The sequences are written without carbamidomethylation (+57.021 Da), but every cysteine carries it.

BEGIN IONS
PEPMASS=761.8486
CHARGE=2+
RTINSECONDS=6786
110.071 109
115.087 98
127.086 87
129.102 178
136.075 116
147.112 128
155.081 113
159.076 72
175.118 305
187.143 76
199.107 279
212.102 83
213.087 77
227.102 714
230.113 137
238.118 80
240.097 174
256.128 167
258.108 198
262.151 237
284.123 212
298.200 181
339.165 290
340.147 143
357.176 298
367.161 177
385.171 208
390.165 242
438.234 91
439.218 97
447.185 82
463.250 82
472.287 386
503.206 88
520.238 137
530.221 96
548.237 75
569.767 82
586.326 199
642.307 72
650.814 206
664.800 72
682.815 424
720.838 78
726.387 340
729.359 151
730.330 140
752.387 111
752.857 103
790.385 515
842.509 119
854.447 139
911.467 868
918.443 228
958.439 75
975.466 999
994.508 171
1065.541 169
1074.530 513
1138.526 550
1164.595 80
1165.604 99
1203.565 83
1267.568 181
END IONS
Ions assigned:
ion	m/z
y1 +R	175.118
y2 +S	262.151
y4 +PI	472.287
y5 +N	586.326
y7 +GM[+15.9949]	790.385
y8 +Q	918.443
y9 +G	975.466
y10 +Y	1138.526
y10^2	569.767
y11 +E	1267.568
y12^2 +P	682.815
b2 +TG	159.076
b3 +P	256.128
b4 +E	385.171
b5 +Y	548.237
y7-64	726.387
y8-64	854.447
y9-64	911.467
y9-17	958.439
y10-64	1074.530
y11-64	1203.565
y12-64^2	650.814
b3-18	238.118
b4-18	367.161
b5-18	530.221
a5	520.238
int(GP-28)	127.086
int(GP)	155.081
int(PE-28)	199.107
int(NP)	212.102
int(PE)	227.102
int(GPE)	284.123
int(PEY)	390.165
int(GPEY)	447.185
imm Y	136.075
Possible sequences:
  TGPEYGQGM[+15.9949]NPISR	0.99
Formula: C63H99N19O23S
Explained intensity: 71%
Bonds covered: 10 of 13
Organism: Danio rerio
Measured neutral mass: 1521.683 Da
Order not shown by the fragments: T1-G2, G8-M9, P11-I12
Likely interfering peptide: QEVVASTETLQTSK [z=2] - y1 147.112, b2 258.108, b3 357.176, y4 463.250, y9 994.508, y10 1065.541

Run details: Species sampled: Danio rerio. Experimental condition: material: whole brain homogenate. Digestion: trypsin. Tandem mass spectra were obtained on Q Exactive.